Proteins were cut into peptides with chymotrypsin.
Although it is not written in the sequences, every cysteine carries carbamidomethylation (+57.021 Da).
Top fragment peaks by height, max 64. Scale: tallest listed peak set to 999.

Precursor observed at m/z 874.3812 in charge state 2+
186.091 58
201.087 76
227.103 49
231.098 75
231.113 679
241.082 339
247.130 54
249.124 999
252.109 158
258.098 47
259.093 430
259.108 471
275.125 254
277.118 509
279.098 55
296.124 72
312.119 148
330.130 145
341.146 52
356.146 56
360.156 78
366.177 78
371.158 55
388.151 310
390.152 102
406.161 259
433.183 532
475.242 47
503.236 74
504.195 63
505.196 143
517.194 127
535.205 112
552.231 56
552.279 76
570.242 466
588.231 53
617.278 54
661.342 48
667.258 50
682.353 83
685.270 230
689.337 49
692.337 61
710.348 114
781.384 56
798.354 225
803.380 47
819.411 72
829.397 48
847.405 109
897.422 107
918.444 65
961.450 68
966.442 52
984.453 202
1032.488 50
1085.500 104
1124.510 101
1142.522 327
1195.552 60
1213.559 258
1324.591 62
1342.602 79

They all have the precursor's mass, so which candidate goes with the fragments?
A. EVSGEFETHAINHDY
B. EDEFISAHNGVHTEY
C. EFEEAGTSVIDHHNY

The answer is C. Tally of matched b and y ions: 0 for A, 0 for B and 14 for C.

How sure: 99%
Peak annotations: 201.087 -> int(EA), 231.098 -> int(EE-CO), 241.082 -> int(EE-H2O), 247.130 -> int(HH-CO), 249.124 -> a2, 252.109 -> int(HN), 259.093 -> int(EE), 259.108 -> b2-H2O, 275.125 -> int(HH), 277.118 -> b2, 279.098 -> y2-NH3, 296.124 -> y2, 312.119 -> int(EEA-H2O), 330.130 -> int(EEA), 366.177 -> int(IDH), 388.151 -> b3-H2O, 390.152 -> int(DHH), 406.161 -> b3, 433.183 -> y3, 503.236 -> int(IDHH), 504.195 -> int(DHHN), 517.194 -> b4-H2O, 535.205 -> b4, 552.231 -> y4-H2O, 570.242 -> y4, 588.231 -> b5-H2O, 667.258 -> y5-H2O, 685.270 -> y5, 798.354 -> y6, 897.422 -> y7, 966.442 -> y8-H2O, 984.453 -> y8, 1085.500 -> y9, 1124.510 -> y10-H2O, 1142.522 -> y10, 1195.552 -> y11-H2O, 1213.559 -> y11, 1324.591 -> y12-H2O, 1342.602 -> y12